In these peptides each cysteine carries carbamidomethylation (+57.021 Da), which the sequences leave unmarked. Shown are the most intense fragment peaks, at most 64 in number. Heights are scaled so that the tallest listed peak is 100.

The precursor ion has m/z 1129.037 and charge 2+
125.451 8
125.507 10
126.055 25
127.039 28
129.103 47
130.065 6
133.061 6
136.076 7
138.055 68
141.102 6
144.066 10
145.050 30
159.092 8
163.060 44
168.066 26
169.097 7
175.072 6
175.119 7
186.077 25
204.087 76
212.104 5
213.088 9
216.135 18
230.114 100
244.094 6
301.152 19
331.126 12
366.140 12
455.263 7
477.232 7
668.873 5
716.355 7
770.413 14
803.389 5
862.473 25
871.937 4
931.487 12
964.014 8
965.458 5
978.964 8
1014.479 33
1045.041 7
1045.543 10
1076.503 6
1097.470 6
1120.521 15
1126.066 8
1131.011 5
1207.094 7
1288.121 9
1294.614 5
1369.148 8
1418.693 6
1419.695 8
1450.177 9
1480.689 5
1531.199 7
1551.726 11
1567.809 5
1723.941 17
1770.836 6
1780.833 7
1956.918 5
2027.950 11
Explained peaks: 133.061: y1, 230.114: y2, 301.152: y3, 1780.833: y16, 175.072: b2, 477.232: b5, 716.355: b8, 803.389: b9, 931.487: b10, 1770.836: b17, 1956.918: b18, 978.964: b18²⁺, 2027.950: b19, 1014.479: b19²⁺, 212.104: y2-H2O, 213.088: y2-NH3, 1097.470: y9-H2O, 1076.503: y20-H2O²⁺, 244.094: b3-H2O, 331.126: b4-H2O, 1120.521: parent-NH3²⁺, 455.263: PAASK internal, 136.076: imm Y, 159.092: imm W
Hits:
* SSSSKPAASKPNYSQSYWAPN | good
Share of listed intensity explained: 33%
Backbone bonds with an ion: 9 of 20
Order not fixed by the main ion series: S3-K5, P6-A8, P11-Y17

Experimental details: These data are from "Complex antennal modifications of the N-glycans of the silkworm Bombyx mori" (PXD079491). Source organism: Bombyx mori. Experimental condition: extract: HILIC glycopeptide enrichment, trypsin in-solution digest. Proteins were subjected to digestion with trypsin. The spectra come from Q Exactive HF, and fragmentation was by HCD.